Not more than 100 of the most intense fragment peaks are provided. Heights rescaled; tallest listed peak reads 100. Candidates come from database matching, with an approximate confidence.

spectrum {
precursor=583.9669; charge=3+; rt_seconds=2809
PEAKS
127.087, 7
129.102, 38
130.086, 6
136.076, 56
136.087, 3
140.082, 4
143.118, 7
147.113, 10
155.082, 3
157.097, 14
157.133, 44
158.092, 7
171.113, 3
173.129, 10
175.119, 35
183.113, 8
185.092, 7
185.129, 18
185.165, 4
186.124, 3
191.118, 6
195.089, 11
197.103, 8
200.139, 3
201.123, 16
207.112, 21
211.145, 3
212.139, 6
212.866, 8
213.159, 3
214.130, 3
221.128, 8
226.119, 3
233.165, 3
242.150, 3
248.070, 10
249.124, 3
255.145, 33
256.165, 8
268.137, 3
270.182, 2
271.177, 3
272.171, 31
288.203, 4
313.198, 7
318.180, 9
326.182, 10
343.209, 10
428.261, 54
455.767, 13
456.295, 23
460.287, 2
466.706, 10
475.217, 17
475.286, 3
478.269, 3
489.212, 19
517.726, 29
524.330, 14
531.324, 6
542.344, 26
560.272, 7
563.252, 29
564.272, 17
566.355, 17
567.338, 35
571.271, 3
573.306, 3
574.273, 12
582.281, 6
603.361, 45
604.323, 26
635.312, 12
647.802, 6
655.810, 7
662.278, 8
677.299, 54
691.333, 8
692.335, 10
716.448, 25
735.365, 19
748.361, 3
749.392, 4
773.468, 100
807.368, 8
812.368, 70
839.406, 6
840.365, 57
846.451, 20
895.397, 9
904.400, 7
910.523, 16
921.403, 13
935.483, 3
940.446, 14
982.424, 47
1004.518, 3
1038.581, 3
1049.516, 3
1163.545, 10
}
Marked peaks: [(175.12, "y1"), (272.17, "y2"), (343.21, "y3"), (456.30, "y4"), (603.36, "y5"), (716.45, "y6"), (773.47, "y7"), (910.52, "y8"), (455.77, "y8^2+"), (214.13, "b2"), (563.25, "b5"), (677.30, "b6"), (840.37, "b7"), (489.21, "b8^2+"), (517.73, "b9^2+"), (574.27, "b10^2+"), (647.80, "b11^2+"), (158.09, "y1-17"), (255.15, "y2-17"), (326.18, "y3-17"), (197.10, "b2-17"), (268.14, "b3-17"), (812.37, "a7"), (143.12, "GL-28 internal"), (157.13, "IA-28 internal"), (171.11, "GL internal"), (185.13, "IA internal"), (195.09, "HG internal"), (318.18, "GLF internal"), (136.08, "immonium Y")]
Proposed peptide: GRAYDNYHGLFIAPR
Posterior probability: 0.99
Modified residues: none
Formula: C80H116N24O21
Share of listed intensity explained: 53%
Bonds covered: 11 of 14
Measured neutral mass: 1748.879 Da

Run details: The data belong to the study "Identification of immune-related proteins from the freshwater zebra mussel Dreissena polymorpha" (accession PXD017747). Species sampled: Dreissena polymorpha. The proteins were cleaved with trypsin. Instrument | Q Exactive HF.